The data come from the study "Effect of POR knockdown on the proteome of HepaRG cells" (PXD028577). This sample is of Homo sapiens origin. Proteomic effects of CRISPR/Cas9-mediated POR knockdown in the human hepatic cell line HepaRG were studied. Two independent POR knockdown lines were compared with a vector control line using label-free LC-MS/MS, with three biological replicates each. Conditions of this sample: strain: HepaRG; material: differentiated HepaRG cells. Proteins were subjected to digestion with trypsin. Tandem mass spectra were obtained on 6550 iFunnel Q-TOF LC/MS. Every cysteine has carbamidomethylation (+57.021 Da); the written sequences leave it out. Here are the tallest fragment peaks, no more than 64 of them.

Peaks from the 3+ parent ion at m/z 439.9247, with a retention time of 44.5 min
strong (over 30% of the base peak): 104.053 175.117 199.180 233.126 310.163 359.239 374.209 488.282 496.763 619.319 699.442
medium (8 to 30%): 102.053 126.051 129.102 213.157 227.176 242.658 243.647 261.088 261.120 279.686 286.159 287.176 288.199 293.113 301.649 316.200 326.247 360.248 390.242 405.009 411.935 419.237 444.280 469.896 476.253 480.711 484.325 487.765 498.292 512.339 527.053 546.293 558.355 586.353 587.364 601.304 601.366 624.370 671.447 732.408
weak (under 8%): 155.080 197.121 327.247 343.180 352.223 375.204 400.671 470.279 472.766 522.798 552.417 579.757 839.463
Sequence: LLVPYLMEAIR (confidence 0.99)
Modifications: none | Elemental formula: C62H104N14O15S | Precursor mass error: -0.3 ppm | Bonds covered: 8 of 10 | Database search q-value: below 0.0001 | From protein: Hydroxyacyl-coenzyme A dehydrogenase, mitochondrial (HADH, Q16836) | Position in protein: 222-232 | Residues whose order the peaks leave open: P4-Y5
Ion assignments: 488.282 y4, 619.319 y5, 104.053 imm. M, 199.180 a2, 359.239 y3, 310.163 y5²⁺, 496.763 y8²⁺, 374.209 int. PYL, 699.442 b6, 233.126 int. PY-CO, 175.117 y1, 261.120 int. PY, 546.293 y9²⁺, 227.176 b2, 586.353 b5, 301.649 y5-NH3²⁺, 288.199 y2, 732.408 y6, 487.765 y8-H2O²⁺, 601.304 y5-H2O, 671.447 a6, 213.157 int. LV, 261.088 int. ME, 326.247 b3, 470.279 y4-H2O